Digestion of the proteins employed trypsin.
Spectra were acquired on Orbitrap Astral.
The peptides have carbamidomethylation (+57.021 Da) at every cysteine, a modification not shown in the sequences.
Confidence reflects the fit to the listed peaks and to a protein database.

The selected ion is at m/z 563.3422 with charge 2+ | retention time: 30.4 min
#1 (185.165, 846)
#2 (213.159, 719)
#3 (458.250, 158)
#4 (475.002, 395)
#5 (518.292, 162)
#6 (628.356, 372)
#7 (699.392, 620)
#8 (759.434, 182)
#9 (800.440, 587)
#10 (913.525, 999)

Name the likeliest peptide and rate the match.
LVLTAGLPWR (confidence 99%)

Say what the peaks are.
913.525 -> y8; 185.165 -> a2; 213.159 -> b2; 699.392 -> y6; 800.440 -> y7; 628.356 -> y5; 458.250 -> y3

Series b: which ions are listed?
b2.

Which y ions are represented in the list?
y3, y5, y6, y7 and y8.

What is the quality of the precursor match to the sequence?
The calculated m/z comes out at 563.3426, for an error of -0.7 ppm.

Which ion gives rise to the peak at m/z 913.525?
Peak at m/z 913.525, assigned y8: the last 8 residues (LTAGLPWR), charge 1+.